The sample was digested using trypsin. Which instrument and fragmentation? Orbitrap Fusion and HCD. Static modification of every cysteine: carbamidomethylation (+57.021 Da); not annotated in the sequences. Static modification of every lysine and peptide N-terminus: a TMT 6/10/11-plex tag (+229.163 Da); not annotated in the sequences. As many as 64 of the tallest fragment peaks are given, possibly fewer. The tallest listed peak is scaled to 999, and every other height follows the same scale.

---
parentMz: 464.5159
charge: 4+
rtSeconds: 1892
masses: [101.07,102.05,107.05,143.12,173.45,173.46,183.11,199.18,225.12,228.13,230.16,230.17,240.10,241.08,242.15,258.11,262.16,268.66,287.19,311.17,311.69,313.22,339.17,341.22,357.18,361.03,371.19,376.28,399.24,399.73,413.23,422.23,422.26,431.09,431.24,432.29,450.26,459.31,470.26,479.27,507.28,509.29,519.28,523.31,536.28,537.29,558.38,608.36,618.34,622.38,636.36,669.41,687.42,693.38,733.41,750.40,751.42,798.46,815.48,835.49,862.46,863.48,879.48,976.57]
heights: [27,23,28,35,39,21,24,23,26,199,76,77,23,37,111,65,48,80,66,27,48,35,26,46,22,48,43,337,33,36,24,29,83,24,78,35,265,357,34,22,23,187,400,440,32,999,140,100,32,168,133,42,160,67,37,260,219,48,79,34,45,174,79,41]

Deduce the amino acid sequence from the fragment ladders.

Since the precursor at m/z 464.5159 has charge 4+, its neutral mass is 1854.034 Da.

Take water plus a proton (19.018) as the start and read the y series from the C-terminus:
y1 376.28: +357.26 = K(+229.16)
y2 523.31: +147.03 = M(+15.99)
y3 622.38: +99.07 = V
y4 751.42: +129.04 = E
y5 879.48: +128.06 = Q
MH+ - last y ion: 975.56 = a gap, not read here

b ions: N-terminus first, starting mass one proton (1.007):
b1 287.19: +286.18 = G with the terminal +229.16
b2 450.26: +163.07 = Y
b3 537.29: +87.03 = S
b4 636.36: +99.07 = V
b5 693.38: +57.02 = G
b6 750.40: +57.02 = G
b7 863.48: +113.08 = L/I
b8 976.57: +113.09 = L/I

Calculated mass 1854.033 Da; matched peptide GYSVGGLLQEVM(+15.99)K. The masses do not tell L from I, so that choice is not read from the ladders.

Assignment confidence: firm, 99%
Fragment annotation: [(101.07, "imm Q"), (102.05, "imm E"), (228.13, "internal GGL"), (230.16, "y2-CH4SO^2"), (230.17, "tag ion"), (240.10, "internal QE-H2O"), (242.15, "internal LQ"), (258.11, "internal QE"), (262.16, "y2^2"), (287.19, "b1"), (311.69, "y3^2"), (339.17, "internal QEV-H2O"), (341.22, "internal GGLL"), (357.18, "internal QEV"), (371.19, "internal LQE"), (376.28, "y1"), (422.26, "a2"), (431.24, "y5-H2O^2"), (450.26, "b2"), (459.31, "y2-CH4SO"), (470.26, "internal LQEV"), (509.29, "a3"), (519.28, "b3-H2O"), (523.31, "y2"), (537.29, "b3"), (558.38, "y3-CH4SO"), (608.36, "a4"), (618.34, "b4-H2O"), (622.38, "y3"), (636.36, "b4"), (687.42, "y4-CH4SO"), (693.38, "b5"), (733.41, "y4-H2O"), (750.40, "b6"), (751.42, "y4"), (815.48, "y5-CH4SO"), (835.49, "a7"), (862.46, "y5-NH3"), (863.48, "b7"), (879.48, "y5"), (976.57, "b8")]